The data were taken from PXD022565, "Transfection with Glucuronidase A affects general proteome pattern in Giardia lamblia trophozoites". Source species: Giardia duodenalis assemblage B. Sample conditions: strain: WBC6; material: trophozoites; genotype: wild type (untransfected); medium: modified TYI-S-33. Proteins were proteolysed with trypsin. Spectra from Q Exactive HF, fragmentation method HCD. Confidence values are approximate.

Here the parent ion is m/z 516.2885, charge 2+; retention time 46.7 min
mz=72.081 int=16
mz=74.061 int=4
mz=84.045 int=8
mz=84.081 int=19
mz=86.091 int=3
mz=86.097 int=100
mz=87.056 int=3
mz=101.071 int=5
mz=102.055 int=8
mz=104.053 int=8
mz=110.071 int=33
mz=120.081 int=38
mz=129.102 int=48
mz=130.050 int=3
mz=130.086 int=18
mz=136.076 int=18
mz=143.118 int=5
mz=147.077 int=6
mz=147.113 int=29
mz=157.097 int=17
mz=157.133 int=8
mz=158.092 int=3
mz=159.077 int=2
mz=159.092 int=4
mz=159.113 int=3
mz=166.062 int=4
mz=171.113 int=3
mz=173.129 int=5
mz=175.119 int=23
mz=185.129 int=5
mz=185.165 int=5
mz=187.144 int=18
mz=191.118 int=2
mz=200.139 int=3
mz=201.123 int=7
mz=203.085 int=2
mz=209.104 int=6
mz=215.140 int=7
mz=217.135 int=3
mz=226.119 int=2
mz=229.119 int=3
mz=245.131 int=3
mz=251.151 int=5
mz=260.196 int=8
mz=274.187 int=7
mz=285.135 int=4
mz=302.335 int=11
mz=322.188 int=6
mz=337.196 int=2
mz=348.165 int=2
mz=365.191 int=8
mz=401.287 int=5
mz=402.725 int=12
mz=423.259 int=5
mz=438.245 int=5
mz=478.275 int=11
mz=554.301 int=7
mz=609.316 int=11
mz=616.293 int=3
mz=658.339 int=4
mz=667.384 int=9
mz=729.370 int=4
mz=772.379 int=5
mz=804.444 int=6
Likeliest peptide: [Carbamyl]-LAHLMYLK (confidence 85%)
Elemental formula: C48H78N12O11S; Mass error: -0.9 ppm; Share of listed intensity explained: 62%; Bond coverage: 7 of 7; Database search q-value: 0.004
Peaks accounted for: 84.081 [K-NH3 immonium], 86.097 [L/I immonium], 104.053 [M immonium], 110.071 [H immonium], 129.102 [a(1)], 130.086 [y(1)-NH3], 136.076 [Y immonium], 147.113 [y(1)], 157.097 [b(1)], 200.139 [a(2)], 209.104 [int AH], 217.135 [int LM-CO], 245.131 [int LM], 251.151 [int HL], 260.196 [y(2)], 322.188 [int AHL], 337.196 [a(3)], 365.191 [b(3)], 402.725 [y(6)++], 423.259 [y(3)], 438.245 [y(7)++], 478.275 [b(4)], 554.301 [y(4)], 609.316 [b(5)], 667.384 [y(5)], 772.379 [b(6)], 804.444 [y(6)]